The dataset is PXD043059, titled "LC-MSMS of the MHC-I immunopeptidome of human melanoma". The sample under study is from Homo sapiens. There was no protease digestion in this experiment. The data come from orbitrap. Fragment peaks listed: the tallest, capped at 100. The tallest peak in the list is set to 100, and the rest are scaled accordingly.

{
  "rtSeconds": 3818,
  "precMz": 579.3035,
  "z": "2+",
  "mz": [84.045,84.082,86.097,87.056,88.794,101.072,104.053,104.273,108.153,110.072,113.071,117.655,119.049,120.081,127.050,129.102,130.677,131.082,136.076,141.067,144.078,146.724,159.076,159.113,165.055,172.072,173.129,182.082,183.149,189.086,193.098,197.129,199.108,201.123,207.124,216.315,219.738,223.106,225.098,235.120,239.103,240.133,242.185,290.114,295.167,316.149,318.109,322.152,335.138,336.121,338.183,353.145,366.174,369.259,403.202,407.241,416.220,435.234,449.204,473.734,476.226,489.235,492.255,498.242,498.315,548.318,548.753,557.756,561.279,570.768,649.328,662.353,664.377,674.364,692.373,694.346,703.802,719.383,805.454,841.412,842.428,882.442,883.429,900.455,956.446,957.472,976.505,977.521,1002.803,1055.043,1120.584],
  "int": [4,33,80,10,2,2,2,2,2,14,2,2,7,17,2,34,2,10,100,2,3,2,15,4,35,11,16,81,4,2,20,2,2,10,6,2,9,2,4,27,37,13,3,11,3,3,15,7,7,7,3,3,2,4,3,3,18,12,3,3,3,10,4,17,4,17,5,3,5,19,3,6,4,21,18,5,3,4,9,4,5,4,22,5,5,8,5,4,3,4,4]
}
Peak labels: 182.082 is y1+ +Y; 239.103 is y2+ +G; 353.145 is y3+ +N; 900.455 is y8+; 159.076 is b2+ +AS; 492.255 is b5+ +VPH; 692.373 is b7+ +SI; 805.454 is b8+ +I; 335.138 is y3-H2O+; 336.121 is y3-NH3+; 449.204 is y4-NH3+; 649.328 is y6-NH3+; 882.442 is y8-H2O+; 883.429 is y8-NH3+; 141.067 is b2-H2O+; 240.133 is b3-H2O+; 561.279 is b6-H2O+; 674.364 is b7-H2O+; 131.082 is a2+; 664.377 is a7+; 144.078 is int NG-CO; 172.072 is int NG; 173.129 is int SI-CO; 197.129 is int VP; 201.123 is int SI; 207.124 is int PH-CO; 225.098 is int HS; 235.120 is int PH; 322.152 is int PHS; 338.183 is int HSI; 435.234 is int PHSI; 548.318 is int PHSII; 86.097 is imm L/I; 87.056 is imm N; 110.072 is imm H; 136.076 is imm Y
First choice: ASVPHSIINGY
Match probability: 0.99
Competing matches: none found
Modified residues: none
Matched intensity: 61%